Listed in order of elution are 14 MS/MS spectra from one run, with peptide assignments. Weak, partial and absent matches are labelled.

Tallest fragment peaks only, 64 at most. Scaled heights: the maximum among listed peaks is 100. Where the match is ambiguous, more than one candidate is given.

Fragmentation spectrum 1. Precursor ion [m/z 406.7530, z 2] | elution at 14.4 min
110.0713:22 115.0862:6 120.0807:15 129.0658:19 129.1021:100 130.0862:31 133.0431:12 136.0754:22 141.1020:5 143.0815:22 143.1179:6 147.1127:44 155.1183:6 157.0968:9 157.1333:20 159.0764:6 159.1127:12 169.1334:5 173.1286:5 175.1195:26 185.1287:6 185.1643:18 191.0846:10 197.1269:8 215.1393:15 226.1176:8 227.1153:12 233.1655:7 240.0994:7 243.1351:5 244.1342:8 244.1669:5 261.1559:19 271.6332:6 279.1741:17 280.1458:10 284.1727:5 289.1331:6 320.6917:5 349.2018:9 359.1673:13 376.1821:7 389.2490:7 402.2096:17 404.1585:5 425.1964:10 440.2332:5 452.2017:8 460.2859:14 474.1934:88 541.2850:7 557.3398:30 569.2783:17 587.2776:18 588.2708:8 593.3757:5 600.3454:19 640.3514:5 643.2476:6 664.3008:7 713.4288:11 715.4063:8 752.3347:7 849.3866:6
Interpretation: none found

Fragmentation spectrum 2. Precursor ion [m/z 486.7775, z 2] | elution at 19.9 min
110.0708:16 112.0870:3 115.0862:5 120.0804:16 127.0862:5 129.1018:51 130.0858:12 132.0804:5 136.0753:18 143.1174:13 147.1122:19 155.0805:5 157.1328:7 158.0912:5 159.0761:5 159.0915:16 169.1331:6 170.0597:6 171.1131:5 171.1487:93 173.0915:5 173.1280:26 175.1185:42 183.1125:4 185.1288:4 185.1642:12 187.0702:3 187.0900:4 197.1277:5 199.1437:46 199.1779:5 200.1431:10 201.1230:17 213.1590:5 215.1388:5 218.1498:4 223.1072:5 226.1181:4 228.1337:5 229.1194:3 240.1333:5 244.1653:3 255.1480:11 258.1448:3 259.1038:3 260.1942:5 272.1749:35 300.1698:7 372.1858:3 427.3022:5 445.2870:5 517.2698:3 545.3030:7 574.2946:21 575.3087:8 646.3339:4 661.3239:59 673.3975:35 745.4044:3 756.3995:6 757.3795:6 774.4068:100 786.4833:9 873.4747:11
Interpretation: VAGLSEQLR, 55%; WLLVANEK, 5%
The fragments do not clearly separate these candidates.
Fragment matches for the leading candidate:
y1 175.12
y4 545.30
y8 873.47
b2 171.11
b3 228.13
y1-NH3 158.09
a2 143.12
immonium R-NH3 112.09

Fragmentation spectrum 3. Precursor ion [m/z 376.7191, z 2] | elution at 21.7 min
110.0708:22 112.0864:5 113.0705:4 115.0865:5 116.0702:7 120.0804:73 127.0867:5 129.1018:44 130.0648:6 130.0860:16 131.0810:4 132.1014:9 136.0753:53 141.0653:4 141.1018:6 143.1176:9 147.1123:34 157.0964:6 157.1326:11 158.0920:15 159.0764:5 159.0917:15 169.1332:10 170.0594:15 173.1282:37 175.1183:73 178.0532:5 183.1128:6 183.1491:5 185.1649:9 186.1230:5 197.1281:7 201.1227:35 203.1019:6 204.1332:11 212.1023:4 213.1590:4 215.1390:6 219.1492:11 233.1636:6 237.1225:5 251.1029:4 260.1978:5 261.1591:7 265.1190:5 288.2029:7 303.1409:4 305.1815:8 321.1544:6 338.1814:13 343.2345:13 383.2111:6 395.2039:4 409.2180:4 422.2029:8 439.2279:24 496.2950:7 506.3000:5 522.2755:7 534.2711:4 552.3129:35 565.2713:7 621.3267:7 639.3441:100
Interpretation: unknown

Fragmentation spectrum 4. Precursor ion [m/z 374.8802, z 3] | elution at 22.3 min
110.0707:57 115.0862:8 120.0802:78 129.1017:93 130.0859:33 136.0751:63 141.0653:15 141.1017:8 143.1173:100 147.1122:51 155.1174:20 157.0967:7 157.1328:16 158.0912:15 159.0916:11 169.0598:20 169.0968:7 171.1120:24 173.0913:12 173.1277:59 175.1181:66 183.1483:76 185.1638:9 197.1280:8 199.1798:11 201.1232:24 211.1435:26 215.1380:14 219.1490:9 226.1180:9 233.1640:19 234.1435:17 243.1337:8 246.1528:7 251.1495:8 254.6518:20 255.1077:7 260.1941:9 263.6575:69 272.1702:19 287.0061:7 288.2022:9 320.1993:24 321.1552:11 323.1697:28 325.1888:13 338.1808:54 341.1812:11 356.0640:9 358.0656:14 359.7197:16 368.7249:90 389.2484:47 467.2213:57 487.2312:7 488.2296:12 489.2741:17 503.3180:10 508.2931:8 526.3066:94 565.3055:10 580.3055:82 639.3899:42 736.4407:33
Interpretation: EGSIPLHTLR, 95%
Elemental formula: C49H83N15O15; Calculated monoisotopic mass: 1121.6193 Da; Cleavages seen: 6 of 9
Fragment matches:
y1 175.12
y2 288.20
y3 389.25
y4 526.31
y4^2 263.66
y5 639.39
y5^2 320.20
y6 736.44
y6^2 368.72
y1-NH3 158.09
y4-H2O 508.29
y4-H2O^2 254.65
y6-H2O^2 359.72
b2-H2O 169.06
immonium H 110.07

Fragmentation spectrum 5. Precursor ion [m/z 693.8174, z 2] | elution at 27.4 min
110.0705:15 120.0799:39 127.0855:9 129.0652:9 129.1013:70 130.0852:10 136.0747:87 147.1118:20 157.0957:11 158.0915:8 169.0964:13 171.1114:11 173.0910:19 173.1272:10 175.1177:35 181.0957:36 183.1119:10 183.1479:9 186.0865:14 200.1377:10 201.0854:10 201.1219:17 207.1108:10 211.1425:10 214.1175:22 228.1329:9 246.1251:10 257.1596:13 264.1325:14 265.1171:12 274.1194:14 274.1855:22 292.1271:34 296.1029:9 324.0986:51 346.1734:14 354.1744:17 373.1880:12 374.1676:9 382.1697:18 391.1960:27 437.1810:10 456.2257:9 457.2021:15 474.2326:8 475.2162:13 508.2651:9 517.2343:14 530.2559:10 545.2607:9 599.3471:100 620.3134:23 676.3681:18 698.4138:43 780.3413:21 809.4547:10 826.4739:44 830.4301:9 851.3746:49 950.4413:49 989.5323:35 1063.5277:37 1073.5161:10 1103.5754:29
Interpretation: YC[Carbamidomethyl]IVAC[Carbamidomethyl]PYNAR, 95%
Elemental formula: C60H91N17O17S2; Calculated monoisotopic mass: 1385.6220 Da; Cleavages seen: 6 of 10
Fragment matches:
y1 175.12
y5 620.31
y6 780.34
y7 851.37
y8 950.44
y9 1063.53
b2 324.10
b3 437.18
y1-NH3 158.09
a2 296.10
C[Carbamidomethyl]IV internal 373.19
immonium Y 136.07
Probably mixed in: VGGANYQVPVEVR (2+, m/z 694.37): b2 157.10, b3 214.12, y2 274.19, y5 599.35, y6 698.41, y7 826.47, y8 989.53, y9 1103.58

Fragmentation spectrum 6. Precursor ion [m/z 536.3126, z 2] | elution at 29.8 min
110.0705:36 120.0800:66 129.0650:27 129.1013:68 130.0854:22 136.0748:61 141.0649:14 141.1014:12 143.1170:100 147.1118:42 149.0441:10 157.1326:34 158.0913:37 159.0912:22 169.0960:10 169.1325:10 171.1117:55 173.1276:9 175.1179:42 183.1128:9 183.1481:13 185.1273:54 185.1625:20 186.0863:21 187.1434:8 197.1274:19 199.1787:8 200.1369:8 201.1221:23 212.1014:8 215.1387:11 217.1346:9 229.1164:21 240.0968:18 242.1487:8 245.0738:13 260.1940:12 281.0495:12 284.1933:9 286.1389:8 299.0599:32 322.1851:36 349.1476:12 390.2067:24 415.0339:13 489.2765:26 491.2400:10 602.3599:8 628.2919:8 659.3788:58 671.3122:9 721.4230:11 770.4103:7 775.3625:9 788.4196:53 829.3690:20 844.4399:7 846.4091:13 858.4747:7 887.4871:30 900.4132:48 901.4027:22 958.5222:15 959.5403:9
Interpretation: LAVEGLVGSAR, 98%
Elemental formula: C46H82N14O15; Calculated monoisotopic mass: 1070.6084 Da; Cleavages seen: 8 of 10
Fragment matches:
y1 175.12
y4 390.21
y5 489.28
y6 602.36
y7 659.38
y8 788.42
y9 887.49
y10 958.52
b2 185.13
b3 284.19
y1-NH3 158.09
y8-H2O 770.41
b8-H2O 721.42
a2 157.13
VEG internal 286.14

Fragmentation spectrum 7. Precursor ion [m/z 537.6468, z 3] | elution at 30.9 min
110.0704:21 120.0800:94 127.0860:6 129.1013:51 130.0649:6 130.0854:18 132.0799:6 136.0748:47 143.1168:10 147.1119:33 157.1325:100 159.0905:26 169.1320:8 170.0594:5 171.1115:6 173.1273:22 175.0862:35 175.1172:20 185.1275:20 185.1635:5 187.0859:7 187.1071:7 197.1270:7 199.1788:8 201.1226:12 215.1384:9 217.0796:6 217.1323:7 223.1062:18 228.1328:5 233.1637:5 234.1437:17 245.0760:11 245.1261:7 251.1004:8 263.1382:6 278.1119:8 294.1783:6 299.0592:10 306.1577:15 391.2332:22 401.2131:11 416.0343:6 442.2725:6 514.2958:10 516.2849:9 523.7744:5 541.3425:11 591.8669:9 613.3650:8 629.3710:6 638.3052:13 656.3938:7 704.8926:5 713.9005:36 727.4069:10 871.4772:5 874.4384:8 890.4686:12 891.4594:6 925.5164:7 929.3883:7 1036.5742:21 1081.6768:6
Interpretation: AIDETPVRLPKPFK, 98%
Elemental formula: C75H123N19O20; Calculated monoisotopic mass: 1609.9192 Da; Cleavages seen: 7 of 13
Fragment matches:
y1 147.11
y2 294.18
y3 391.23
y9 1081.68
y9^2 541.34
y10^2 591.87
y11^2 656.39
y12^2 713.90
b2 185.13
y1-H2O 129.10
y1-NH3 130.09
y12-H2O^2 704.89
a2 157.13
immonium F 120.08

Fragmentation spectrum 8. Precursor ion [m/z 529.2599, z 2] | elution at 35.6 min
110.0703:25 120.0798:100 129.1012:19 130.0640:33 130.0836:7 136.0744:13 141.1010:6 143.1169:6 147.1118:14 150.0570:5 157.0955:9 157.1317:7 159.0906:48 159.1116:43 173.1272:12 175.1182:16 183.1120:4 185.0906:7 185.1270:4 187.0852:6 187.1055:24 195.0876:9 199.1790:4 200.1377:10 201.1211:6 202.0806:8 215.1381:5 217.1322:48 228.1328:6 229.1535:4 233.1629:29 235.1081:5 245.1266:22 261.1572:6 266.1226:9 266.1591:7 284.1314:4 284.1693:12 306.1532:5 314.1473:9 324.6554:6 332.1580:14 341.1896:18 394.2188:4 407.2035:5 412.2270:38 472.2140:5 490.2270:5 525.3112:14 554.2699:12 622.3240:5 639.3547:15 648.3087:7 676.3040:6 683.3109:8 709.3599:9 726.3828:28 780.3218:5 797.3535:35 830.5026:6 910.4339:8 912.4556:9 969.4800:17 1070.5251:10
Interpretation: unknown

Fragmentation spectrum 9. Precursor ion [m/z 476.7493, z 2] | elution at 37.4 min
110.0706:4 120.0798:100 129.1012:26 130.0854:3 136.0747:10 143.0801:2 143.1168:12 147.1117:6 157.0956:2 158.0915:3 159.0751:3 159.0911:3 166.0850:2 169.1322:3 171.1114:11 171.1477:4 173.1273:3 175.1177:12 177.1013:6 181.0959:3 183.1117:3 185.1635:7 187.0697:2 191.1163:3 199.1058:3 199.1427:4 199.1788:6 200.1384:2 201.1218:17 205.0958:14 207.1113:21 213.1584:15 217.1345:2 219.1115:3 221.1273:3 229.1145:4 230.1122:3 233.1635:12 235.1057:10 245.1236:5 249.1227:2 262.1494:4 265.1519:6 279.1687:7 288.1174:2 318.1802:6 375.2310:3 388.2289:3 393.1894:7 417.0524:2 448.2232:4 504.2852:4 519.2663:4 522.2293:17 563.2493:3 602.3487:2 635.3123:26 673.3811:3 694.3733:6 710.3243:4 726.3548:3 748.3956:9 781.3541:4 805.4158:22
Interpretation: no confident match

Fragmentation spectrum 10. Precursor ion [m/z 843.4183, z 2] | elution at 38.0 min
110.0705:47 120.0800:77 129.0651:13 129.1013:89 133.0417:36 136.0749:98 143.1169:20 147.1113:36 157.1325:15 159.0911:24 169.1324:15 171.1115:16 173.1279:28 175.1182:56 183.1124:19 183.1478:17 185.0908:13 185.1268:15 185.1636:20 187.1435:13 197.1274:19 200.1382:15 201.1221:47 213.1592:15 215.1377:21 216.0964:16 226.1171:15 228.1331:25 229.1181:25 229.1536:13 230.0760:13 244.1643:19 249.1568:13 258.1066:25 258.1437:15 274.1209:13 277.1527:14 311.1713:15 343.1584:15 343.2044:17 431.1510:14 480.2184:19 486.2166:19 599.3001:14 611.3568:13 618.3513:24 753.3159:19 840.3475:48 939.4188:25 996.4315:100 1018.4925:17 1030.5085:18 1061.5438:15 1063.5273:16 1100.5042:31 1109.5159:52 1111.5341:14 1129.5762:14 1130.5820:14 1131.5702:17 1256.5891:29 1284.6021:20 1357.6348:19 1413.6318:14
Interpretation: AGVTTFLGVSGTDSMSR, 90%
Elemental formula: C70H116N20O26S; Calculated monoisotopic mass: 1684.8090 Da; Cleavages seen: 11 of 16
Fragment matches:
y1 175.12
y4 480.22
y7 753.32
y8 840.35
y9 939.42
y10 996.43
y11 1109.52
y12 1256.59
y13 1357.63
b2 129.07
b3 228.13
b4-H2O 311.17
a3 200.14
GVT internal 258.14
immonium F 120.08

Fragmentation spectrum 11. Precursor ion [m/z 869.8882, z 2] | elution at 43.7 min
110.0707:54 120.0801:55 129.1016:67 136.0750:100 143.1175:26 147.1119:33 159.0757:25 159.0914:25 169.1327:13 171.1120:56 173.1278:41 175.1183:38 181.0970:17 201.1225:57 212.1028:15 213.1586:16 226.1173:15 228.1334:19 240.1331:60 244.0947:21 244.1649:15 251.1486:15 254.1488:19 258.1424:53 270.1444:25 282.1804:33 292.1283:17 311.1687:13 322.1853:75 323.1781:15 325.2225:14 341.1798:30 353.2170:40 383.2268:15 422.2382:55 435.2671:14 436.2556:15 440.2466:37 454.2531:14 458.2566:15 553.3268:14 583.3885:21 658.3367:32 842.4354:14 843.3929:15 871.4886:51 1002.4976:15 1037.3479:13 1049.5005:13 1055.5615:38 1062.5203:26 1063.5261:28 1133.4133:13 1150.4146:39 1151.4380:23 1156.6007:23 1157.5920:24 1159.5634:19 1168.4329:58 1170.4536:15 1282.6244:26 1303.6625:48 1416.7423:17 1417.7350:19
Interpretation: none found

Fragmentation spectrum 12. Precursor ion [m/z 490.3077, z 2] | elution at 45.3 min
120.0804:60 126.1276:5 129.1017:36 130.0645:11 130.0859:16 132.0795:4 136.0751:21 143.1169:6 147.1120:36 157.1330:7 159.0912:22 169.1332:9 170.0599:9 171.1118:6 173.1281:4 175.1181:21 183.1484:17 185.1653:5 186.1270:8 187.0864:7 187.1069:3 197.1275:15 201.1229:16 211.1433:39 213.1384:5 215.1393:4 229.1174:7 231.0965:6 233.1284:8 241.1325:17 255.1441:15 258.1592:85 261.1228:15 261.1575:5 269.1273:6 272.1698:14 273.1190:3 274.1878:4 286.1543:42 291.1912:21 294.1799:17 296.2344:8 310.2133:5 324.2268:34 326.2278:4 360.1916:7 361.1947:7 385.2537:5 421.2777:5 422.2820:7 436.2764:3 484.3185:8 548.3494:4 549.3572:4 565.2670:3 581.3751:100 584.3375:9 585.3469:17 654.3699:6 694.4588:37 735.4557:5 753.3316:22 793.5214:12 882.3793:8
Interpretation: WVIPVIPR, 99%
Elemental formula: C49H78N12O9; Calculated monoisotopic mass: 978.6015 Da; Cleavages seen: 7 of 7
Fragment matches:
y1 175.12
y2 272.17
y3 385.25
y4 484.32
y5 581.38
y5^2 291.19
y6 694.46
y7 793.52
b2 286.15
y2-NH3 255.14
a2 258.16
VIP internal 310.21
immonium W 159.09

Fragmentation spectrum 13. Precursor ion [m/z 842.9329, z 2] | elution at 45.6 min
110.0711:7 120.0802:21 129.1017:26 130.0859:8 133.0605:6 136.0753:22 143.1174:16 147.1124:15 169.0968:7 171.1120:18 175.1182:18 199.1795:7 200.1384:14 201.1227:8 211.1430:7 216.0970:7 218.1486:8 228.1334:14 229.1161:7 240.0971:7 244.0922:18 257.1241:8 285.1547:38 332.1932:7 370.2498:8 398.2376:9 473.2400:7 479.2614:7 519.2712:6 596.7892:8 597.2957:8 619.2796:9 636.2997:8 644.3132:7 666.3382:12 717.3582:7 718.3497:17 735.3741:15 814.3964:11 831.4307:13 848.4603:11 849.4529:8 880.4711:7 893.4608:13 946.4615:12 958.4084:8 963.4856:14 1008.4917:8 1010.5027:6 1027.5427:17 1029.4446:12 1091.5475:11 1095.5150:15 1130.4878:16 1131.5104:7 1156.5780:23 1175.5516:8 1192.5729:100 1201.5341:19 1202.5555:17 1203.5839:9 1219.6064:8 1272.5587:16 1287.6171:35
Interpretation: none found

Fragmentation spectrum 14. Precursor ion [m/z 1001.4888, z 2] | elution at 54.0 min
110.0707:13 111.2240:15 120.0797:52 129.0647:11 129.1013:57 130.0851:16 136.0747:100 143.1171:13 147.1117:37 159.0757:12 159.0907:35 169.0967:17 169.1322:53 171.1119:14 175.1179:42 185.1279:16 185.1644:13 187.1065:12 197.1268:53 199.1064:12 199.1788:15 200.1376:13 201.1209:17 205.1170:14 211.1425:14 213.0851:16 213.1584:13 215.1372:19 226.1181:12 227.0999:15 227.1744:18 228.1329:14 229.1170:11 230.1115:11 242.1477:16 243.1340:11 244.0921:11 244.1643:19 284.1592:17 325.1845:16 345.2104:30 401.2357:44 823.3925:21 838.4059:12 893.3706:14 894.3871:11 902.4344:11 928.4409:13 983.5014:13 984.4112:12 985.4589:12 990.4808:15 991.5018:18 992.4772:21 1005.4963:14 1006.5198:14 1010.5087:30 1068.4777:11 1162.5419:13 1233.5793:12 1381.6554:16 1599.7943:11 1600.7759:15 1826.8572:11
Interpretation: unknown

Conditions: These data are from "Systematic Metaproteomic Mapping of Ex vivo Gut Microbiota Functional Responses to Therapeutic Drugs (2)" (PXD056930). The study tests how 312 therapeutic compounds affect the metaproteomes of six ex vivo cultured human gut microbiota, looking at functional redundancy and antimicrobial resistance proteins. This deposit holds two label-free runs from the drug-screen plates. Protease for the digest: trypsin. How were the spectra acquired? On Orbitrap Exploris 480, using HCD.